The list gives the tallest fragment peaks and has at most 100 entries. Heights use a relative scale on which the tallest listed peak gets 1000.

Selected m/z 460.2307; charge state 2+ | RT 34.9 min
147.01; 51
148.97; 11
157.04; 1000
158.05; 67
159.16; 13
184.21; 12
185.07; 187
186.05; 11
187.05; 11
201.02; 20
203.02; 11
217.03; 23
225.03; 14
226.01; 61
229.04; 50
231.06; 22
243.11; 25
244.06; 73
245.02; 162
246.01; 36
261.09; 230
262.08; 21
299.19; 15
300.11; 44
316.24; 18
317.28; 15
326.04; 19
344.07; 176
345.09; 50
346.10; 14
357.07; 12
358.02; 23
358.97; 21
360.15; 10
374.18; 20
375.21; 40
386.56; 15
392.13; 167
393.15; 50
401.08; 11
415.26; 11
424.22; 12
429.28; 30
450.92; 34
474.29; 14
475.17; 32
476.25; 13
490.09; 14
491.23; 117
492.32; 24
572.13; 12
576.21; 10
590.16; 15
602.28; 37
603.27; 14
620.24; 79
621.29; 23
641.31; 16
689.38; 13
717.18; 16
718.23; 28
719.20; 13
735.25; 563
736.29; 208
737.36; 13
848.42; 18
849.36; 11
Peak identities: 147.01: y1, 261.09: y2, 392.13: y3, 491.23: y4, 620.24: y5, 735.25: y6, 185.07: b2, 300.11: b3, 429.28: b4, 243.11: y2-H2O, 244.06: y2-NH3, 374.18: y3-H2O, 375.21: y3-NH3, 602.28: y5-H2O, 718.23: y6-NH3, 157.04: a2, 393.15: y3 iso1, 492.32: y4 iso1, 621.29: y5 iso1, 719.20: y6-NH3 iso1, 736.29: y6 iso1
Best hit: AIDEVMNK
Match confidence: 0.99
Mods: none
Theoretical neutral mass: 918.4481 Da
Precursor mass error: -1.3 ppm
Bonds covered: 6 of 7
Source protein: Chaperone protein DnaK (dnaK, D6GR87)
Location: 561-568

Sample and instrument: The biological source of the sample is Filifactor alocis. The protein sample was treated with trypsin for digestion. MS instrument: Orbitrap Fusion | fragmentation: HCD. Fragments were measured at unit resolution, so match them within 0.5 m/z.